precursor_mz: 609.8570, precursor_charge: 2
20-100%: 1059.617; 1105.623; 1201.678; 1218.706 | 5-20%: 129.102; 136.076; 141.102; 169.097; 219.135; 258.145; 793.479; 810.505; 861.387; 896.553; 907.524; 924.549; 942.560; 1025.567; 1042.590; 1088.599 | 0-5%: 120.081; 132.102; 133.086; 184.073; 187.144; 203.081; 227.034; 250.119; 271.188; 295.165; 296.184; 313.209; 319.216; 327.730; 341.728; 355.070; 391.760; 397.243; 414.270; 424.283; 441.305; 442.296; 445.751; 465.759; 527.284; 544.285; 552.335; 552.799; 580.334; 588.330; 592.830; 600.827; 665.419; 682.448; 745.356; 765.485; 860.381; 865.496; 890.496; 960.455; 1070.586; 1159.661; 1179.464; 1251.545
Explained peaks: [(132.102, "y1 +L"), (295.165, "y2 +Y"), (313.209, "b2 +RR"), (441.305, "b3 +K"), (682.448, "b5 +QL"), (341.728, "b5^2+"), (810.505, "b6 +Q"), (924.549, "b7 +N"), (296.184, "b2-NH3"), (552.335, "b4-NH3"), (665.419, "b5-NH3"), (793.479, "b6-NH3"), (397.243, "b6-NH3^2+"), (907.524, "b7-NH3"), (1070.586, "b8-NH3"), (896.553, "a7"), (1218.706, "parent"), (136.076, "Y immonium")]
First choice: RRKQLQNYL
Reliability: 99%
Also possible: none close
PTMs: none; Formula: C53H91N19O14; Theoretical neutral mass: 1217.6993 Da; Precursor error: +0.1 ppm; Protein: Sorting nexin-29 (SNX29, Q8TEQ0); Residues: 734-742; Measured neutral mass: 1217.699 Da

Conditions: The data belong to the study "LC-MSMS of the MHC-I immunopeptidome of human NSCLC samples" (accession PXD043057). Organism: Homo sapiens. Sample details: material: lung tumor tissue; clinical group: non-small cell lung carcinoma; extract: MHC class I immunoprecipitation (W6/32), eluted peptides. No protease step here; the peptides were measured undigested. The instrument was orbitrap.